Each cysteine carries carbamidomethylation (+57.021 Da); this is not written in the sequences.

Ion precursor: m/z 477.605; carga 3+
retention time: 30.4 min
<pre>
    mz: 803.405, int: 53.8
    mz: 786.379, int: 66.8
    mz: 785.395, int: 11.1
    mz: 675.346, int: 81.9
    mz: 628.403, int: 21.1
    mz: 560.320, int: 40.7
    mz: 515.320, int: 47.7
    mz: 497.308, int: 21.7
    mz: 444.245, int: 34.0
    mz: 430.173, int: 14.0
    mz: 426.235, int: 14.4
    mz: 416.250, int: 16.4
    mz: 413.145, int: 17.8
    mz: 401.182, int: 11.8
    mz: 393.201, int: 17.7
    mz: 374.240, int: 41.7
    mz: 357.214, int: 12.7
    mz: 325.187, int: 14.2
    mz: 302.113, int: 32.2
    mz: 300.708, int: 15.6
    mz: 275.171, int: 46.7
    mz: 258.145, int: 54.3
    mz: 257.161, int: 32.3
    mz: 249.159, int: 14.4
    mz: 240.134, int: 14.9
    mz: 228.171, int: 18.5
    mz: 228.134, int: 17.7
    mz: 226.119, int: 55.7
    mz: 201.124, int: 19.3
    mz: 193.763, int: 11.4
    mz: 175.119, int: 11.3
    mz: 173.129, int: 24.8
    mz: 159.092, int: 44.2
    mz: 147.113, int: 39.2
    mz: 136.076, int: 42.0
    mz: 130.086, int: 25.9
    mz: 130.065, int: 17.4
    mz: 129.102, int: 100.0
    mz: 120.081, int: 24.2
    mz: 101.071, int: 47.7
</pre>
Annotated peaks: {"y1 +K": 147.113, "y2 +Q": 275.171, "y3 +V": 374.240, "y4 +W": 560.320, "y5 +D": 675.346, "y6 +Q": 803.405, "b2 +VK": 228.171, "b5 +VTS": 515.320, "b6 +I": 628.403, "y1-H2O": 129.102, "y1-NH3": 130.086, "y2-H2O": 257.161, "y2-NH3": 258.145, "y3-NH3": 357.214, "y6-H2O": 785.395, "y6-NH3": 786.379, "y6-H2O(2+)": 393.201, "b5-H2O": 497.308, "b5-H2O(2+)": 249.159, "internal VT-CO": 173.129, "internal VT": 201.124, "internal VQ": 228.134, "internal DW": 302.113, "internal DWV": 401.182, "internal KVTS": 416.250, "internal QDW": 430.173, "imm Q": 101.071, "imm W": 159.092}
First choice: VKVTSIQDWVQK
Confidence: 99%
Other contenders: none
PTMs: none; Formula: C65H107N17O19; Theoretical neutral mass: 1429.7929 Da; Explained intensity: 78%; Protein match: Haptoglobin (HP, P00738); Position in protein: 390-401; Organism: Homo sapiens; Order taken from the database: V1-K2, V3-S5

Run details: Sample species: Homo sapiens. The sample: material: blood plasma; clinical group: obesity; extract: undepleted plasma digest. Fragmentation used: HCD.